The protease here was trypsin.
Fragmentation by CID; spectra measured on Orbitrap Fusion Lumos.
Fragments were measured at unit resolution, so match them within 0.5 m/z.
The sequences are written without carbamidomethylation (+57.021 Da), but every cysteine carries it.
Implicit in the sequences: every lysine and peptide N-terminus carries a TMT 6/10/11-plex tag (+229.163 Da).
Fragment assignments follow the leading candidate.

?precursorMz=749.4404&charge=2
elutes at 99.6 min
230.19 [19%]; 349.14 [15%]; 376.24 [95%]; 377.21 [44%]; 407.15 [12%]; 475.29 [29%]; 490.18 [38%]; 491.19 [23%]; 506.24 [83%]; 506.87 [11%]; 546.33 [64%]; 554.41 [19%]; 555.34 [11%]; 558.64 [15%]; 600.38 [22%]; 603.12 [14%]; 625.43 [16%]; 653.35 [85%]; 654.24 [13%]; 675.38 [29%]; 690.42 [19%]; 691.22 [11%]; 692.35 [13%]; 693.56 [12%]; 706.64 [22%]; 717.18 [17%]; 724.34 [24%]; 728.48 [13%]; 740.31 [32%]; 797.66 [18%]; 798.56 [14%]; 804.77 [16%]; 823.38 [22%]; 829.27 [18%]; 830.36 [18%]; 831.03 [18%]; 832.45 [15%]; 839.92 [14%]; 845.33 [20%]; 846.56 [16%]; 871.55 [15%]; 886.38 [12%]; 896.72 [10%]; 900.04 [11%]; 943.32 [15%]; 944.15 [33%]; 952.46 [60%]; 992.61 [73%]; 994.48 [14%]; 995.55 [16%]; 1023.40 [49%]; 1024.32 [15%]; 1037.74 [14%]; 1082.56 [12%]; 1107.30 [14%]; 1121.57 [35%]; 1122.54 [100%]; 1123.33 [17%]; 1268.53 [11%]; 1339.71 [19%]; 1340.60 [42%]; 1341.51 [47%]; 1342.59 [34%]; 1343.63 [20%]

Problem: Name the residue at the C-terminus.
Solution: Lysine, K.

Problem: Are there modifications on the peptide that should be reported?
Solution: Modifications to report: none.

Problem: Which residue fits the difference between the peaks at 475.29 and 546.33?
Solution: Peak-to-peak difference 71.04; matches alanine (A), residue mass 71.04.

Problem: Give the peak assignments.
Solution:
349.14 a1
376.24 y1
475.29 y2
506.24 b2
546.33 y3
625.43 a3
653.35 b3
654.24 b3 M+1
675.38 y4
724.34 a4
740.31 precursor-H2O^2
823.38 b5
952.46 b6
992.61 y7
1023.40 b7
1024.32 b7 M+1
1121.57 y8
1122.54 b8

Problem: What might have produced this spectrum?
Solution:
* FEFVAEAVK, very strong